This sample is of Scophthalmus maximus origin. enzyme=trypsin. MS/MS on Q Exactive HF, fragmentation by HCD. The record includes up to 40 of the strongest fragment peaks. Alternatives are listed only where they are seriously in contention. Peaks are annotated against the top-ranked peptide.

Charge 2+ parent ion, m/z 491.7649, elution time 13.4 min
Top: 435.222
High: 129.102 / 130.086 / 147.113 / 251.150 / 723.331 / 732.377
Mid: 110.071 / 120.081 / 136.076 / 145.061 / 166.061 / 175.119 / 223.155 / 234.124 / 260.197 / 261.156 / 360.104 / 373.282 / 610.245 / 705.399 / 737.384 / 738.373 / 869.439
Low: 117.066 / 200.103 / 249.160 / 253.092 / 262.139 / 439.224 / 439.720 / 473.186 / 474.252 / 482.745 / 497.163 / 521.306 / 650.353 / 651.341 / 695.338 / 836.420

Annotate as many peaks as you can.
ion	m/z
y1	147.113
y2	260.197
y3	373.282
y6	732.377
y7	869.439
y7(2+)	435.222
b2	251.150
b5	610.245
b6	723.331
b7	836.420
y1-18	129.102
y1-17	130.086
a2	223.155
a6	695.338
HD internal	253.092
DED internal	360.104
DEDL internal	473.186
HDED internal	497.163
Imm-H	110.071

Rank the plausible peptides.
LHDEDLLK, 0.99